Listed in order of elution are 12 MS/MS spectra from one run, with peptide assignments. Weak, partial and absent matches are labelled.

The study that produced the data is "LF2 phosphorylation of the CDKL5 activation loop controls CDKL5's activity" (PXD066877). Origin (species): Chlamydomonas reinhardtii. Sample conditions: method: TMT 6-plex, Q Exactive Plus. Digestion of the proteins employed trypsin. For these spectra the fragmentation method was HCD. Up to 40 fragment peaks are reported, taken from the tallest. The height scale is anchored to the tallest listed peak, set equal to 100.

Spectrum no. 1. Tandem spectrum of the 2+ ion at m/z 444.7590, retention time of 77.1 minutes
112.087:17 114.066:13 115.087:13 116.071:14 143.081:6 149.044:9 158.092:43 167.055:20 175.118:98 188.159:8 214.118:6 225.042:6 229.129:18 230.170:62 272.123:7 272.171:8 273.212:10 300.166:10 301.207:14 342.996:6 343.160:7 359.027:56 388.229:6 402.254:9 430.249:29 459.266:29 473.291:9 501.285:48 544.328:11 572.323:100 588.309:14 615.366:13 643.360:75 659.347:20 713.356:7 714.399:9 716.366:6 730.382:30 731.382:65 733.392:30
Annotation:
572.32: b4
175.12: y1
643.36: b5
230.17: tag ion
501.29: b3
158.09: y1-NH3
459.27: y5
430.25: b2
229.13: y2-NH3
112.09: Imm-R-NH3
588.31: y6
301.21: b1
115.09: int AA-CO
615.37: a5
544.33: a4
300.17: y3-NH3
273.21: a1
473.29: a3
714.40: b6
402.25: a2
272.12: int EAA
343.16: int EAAA
143.08: int AA
214.12: int AAA
388.23: y4
Peptide: [TMT6plex]-AEAAAAR
Probability: 85%

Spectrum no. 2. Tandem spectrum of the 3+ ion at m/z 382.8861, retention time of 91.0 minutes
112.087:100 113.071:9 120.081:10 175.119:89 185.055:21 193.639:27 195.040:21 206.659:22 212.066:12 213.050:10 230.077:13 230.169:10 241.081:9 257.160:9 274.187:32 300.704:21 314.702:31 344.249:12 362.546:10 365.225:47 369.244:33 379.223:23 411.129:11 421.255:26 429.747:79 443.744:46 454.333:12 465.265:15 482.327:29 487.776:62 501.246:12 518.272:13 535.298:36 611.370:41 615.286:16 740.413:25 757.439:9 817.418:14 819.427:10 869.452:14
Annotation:
112.09: Imm-R-NH3
175.12: y1
611.37: b3-NH3
314.70: b3 2+
482.33: b2-NH3
193.64: b1 2+
740.41: b4-NH3
379.22: b4 2+
501.25: y4-H2O
230.17: tag ion
757.44: b4
Peptide: [TMT6plex]-RLEQ[Deamidated]SQR
Probability: 95%

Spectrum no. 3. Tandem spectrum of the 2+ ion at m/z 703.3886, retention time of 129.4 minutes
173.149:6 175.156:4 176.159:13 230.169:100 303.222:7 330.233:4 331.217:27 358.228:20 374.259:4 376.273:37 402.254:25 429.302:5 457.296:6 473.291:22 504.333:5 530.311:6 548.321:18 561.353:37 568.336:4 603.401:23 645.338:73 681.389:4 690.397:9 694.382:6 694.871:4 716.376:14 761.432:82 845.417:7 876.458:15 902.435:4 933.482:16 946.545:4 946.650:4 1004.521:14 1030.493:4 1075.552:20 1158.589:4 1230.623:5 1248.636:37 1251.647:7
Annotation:
230.17: tag ion
761.43: y5
645.34: b5
561.35: y3
376.27: y1
331.22: b1
402.25: b2
473.29: b3
1075.55: y9
933.48: y7
876.46: y6
716.38: b6
1004.52: y8
690.40: y4
845.42: b7
303.22: a1
530.31: b4
694.38: parent-H2O 2+
504.33: y2
694.87: parent-NH3 2+
1030.49: b9
902.44: b8
374.26: a2
Peptide: [TMT6plex]-TAAGN[Deamidated]AEGQK[TMT6plex]
Probability: 99%

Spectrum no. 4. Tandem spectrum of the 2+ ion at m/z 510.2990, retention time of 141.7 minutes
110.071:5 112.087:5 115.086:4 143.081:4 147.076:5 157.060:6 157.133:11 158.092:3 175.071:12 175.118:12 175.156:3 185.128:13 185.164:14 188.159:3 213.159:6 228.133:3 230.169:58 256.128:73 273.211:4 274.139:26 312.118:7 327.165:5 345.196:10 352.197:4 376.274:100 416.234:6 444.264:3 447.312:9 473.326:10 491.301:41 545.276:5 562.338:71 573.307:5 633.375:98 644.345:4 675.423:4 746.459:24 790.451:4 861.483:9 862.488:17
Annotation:
376.27: y1
633.38: y4
256.13: b3-H2O
562.34: y3
230.17: tag ion
491.30: y2
274.14: b3
746.46: y5
185.16: int VI-CO
185.13: int IA
175.07: b2
157.13: int IA-CO
213.16: int VI
157.06: b2-H2O
147.08: a2
115.09: int AA-CO
143.08: int AA
Peptide: SSVIAADK[TMT6plex]
Probability: 99%

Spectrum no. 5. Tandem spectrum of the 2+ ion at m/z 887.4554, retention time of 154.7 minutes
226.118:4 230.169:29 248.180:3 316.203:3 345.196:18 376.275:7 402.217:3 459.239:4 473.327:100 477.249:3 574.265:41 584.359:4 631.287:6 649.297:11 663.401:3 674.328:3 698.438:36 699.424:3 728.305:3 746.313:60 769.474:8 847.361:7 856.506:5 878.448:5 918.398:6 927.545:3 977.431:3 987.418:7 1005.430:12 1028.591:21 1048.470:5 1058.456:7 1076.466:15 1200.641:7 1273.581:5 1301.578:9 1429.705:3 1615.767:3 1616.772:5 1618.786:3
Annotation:
473.33: y2
746.31: b6
574.27: b4
698.44: y4
230.17: tag ion
1028.59: y8
345.20: b1
1076.47: b10
1005.43: b9
1301.58: b12
769.47: y5
847.36: b7
1200.64: y10
1058.46: b10-H2O
376.28: y1
987.42: b9-H2O
631.29: b5
918.40: b8
878.45: parent-H2O 2+
1048.47: a10
1273.58: a12
856.51: y6
459.24: b3
226.12: int PQ
584.36: y3-NH3
927.55: y7
1429.71: y13
977.43: a9
402.22: b2
728.31: b6-H2O
Peptide: [TMT6plex]-DGGDGN[Deamidated]TASAPQPK[TMT6plex]
Probability: 99%

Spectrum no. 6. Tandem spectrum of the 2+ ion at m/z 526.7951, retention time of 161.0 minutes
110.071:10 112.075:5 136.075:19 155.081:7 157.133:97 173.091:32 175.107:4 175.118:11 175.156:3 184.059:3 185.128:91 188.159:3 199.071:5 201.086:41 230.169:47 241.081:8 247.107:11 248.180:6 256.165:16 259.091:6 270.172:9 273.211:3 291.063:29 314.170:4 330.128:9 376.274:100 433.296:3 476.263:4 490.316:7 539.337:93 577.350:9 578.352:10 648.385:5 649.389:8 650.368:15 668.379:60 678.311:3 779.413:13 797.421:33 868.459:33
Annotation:
376.27: y1
157.13: a2
539.34: y2
185.13: b2
668.38: y3
230.17: tag ion
201.09: int AE
797.42: y4
868.46: y5
173.09: int AE-CO
136.08: Imm-Y
256.17: b3
650.37: y3-H2O
779.41: y4-H2O
330.13: int AEE
241.08: int EE-H2O
259.09: int EE
314.17: int LAE
Peptide: ALAEEYK[TMT6plex]
Probability: 99%

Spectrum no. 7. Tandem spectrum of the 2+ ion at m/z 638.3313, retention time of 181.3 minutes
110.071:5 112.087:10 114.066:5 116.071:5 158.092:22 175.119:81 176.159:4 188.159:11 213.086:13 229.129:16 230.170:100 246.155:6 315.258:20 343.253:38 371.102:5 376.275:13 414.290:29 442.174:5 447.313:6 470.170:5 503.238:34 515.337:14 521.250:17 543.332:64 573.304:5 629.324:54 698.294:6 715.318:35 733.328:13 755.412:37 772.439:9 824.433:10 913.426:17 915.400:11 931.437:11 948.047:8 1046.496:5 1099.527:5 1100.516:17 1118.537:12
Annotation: nothing assigned
Peptide: unassigned

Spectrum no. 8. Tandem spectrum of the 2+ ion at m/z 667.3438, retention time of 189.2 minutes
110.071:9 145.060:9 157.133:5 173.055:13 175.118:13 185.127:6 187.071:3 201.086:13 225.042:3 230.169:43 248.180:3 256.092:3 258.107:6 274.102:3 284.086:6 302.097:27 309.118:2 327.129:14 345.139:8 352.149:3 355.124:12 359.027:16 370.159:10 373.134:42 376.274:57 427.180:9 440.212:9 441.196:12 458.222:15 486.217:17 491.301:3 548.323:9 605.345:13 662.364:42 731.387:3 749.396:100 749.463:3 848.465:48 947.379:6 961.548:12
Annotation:
749.40: y6
376.27: y1
848.47: y7
230.17: tag ion
373.13: b4
662.36: y5
302.10: b3
486.22: b5
458.22: a5
605.35: y4
173.06: b2
201.09: int EA
961.55: y8
355.12: b4-H2O
548.32: y3
145.06: a2
345.14: a4
258.11: int GEA
284.09: b3-H2O
185.13: int AL
157.13: int AL-CO
274.10: a3
491.30: y2
187.07: int GE
731.39: y6-H2O
Peptide: DGEALVSGGGDK[TMT6plex]
Probability: 99%

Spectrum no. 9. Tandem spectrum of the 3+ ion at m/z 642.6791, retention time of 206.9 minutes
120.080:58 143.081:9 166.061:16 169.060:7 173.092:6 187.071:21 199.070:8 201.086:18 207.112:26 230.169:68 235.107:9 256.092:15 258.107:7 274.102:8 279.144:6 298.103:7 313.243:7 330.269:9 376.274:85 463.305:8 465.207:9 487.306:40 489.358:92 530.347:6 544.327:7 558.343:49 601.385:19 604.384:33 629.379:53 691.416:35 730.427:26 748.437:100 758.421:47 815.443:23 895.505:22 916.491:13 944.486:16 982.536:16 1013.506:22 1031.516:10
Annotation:
748.44: y5
489.36: y2
376.27: y1
230.17: tag ion
120.08: Imm-F
629.38: b4
558.34: b3
758.42: b5
487.31: b2
691.42: y4
604.38: y3
730.43: y5-H2O
207.11: int SF-CO
815.44: b6
895.51: y6
1013.51: b8-H2O
187.07: int EG
601.39: a4
201.09: int EA
944.49: b7
982.54: y7
256.09: int GES-H2O
916.49: a7
1031.52: b8
143.08: int AA
235.11: int SF
330.27: a1
274.10: int GES
169.06: int EG-H2O
258.11: int AEG
173.09: int EA-CO
530.35: a3
Peptide: K[TMT6plex]EAAEGESFGSDLK[TMT6plex]
Probability: 99%

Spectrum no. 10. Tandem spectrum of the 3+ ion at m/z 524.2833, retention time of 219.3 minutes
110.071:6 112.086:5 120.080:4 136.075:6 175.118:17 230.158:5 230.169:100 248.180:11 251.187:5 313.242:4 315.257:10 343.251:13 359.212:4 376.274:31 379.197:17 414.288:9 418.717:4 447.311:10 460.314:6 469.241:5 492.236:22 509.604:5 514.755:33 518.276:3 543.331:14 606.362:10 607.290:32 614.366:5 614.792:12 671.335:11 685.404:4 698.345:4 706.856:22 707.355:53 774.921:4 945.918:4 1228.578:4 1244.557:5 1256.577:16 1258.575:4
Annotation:
230.17: tag ion
514.76: y7 2+
376.27: y1
379.20: y4 2+
543.33: b3
343.25: b1
614.79: y9 2+
315.26: a1
606.36: y3
414.29: b2
614.37: b4
1228.58: y9
685.40: b5
518.28: parent-H2O 3+
Peptide: [TMT6plex]-LAEAAEETEK[TMT6plex] with a sodium ion in place of a proton (+21.982 Da) (unlocalised)
Probability: 90%

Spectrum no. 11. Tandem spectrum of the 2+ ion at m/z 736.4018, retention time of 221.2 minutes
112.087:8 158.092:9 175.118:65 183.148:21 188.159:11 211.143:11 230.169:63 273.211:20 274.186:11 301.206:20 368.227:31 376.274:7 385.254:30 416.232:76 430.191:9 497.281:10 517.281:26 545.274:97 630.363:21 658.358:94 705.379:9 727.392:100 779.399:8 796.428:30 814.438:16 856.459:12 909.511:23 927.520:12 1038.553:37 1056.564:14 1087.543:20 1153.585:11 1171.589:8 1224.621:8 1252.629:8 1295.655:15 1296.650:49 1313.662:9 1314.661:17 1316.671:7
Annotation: nothing assigned
Peptide: no reliable match

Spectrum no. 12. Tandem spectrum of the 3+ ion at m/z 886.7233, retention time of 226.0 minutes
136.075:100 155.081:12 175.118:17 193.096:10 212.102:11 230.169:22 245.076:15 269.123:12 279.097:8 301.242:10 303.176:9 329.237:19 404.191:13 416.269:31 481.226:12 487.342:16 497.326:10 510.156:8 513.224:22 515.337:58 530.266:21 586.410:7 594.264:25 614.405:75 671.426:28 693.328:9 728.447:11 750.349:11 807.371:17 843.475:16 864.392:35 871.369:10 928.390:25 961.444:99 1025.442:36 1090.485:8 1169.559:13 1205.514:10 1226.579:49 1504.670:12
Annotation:
136.08: Imm-Y
961.44: y10-CH4SO
614.41: b4
515.34: b3
1226.58: b12
1025.44: y10
864.39: y9-CH4SO
416.27: b2
671.43: b5
928.39: y9
594.26: y5
230.17: tag ion
513.22: y10 2+
530.27: y5-CH4SO
329.24: b1
807.37: y8-CH4SO
175.12: y1
487.34: a3
843.48: b7
245.08: int DE
1169.56: b11
155.08: int PG
1504.67: b14
269.12: y4 2+
481.23: y10-CH4SO 2+
750.35: y7-CH4SO
212.10: int PGG
728.45: b6
871.37: y8
1205.51: y12-CH4SO
497.33: b3-H2O
301.24: a1
693.33: y6-CH4SO
303.18: y2
1090.49: y11-CH4SO
279.10: int YD
586.41: a4
Peptide: [TMT6plex]-VSVVGGDDD[Dehydrated]GGGYDEPGGGYGSM[Oxidation]QR
Probability: 45%
Also possible: [TMT6plex]-VSVVGGDD[Dehydrated]DGGGYDEPGGGYGSM[Oxidation]QR 45%